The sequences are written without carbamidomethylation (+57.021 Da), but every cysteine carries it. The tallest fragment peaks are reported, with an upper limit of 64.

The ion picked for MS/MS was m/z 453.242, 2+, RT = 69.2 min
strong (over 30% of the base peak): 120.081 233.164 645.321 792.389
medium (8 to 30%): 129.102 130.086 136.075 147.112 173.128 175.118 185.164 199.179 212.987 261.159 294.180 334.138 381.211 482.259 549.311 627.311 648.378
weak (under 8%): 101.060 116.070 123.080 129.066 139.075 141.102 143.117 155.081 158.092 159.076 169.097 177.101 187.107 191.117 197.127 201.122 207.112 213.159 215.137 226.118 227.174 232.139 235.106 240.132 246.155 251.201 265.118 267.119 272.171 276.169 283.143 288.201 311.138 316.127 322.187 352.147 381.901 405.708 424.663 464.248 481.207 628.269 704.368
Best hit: LFYTSFK [0.99]
PTMs: none
Chemical formula: C46H64N8O11
Theoretical neutral mass: 904.4695 Da
Backbone bonds with an ion: 6 of 6
Species: Stylophora pistillata
Stretches of unproven order: none
What each peak is:
Imm-F: 120.081
a2: 233.164
y5: 645.321
y6: 792.389
y4: 482.259
y3: 381.211
y1-H2O: 129.102
Imm-Y: 136.075
y1: 147.112
y2: 294.180
YTS-H2O internal: 334.138
b2: 261.159
y5-H2O: 627.311
y1-NH3: 130.086
y2-H2O: 276.169
FY internal: 311.138
y4-H2O: 464.248
SF internal: 235.106
SF-CO internal: 207.112
FY-CO internal: 283.143
YTS internal: 352.147
YT internal: 265.118

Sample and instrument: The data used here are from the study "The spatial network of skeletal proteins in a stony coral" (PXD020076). Sample origin: Stylophora pistillata. Recorded for this sample: material: skeleton (cleaned skeletal powder); treatment: BS3 cross-linking; extract: EDTA-insoluble skeletal organic matrix. Digested with trypsin. The instrument was Q Exactive HF.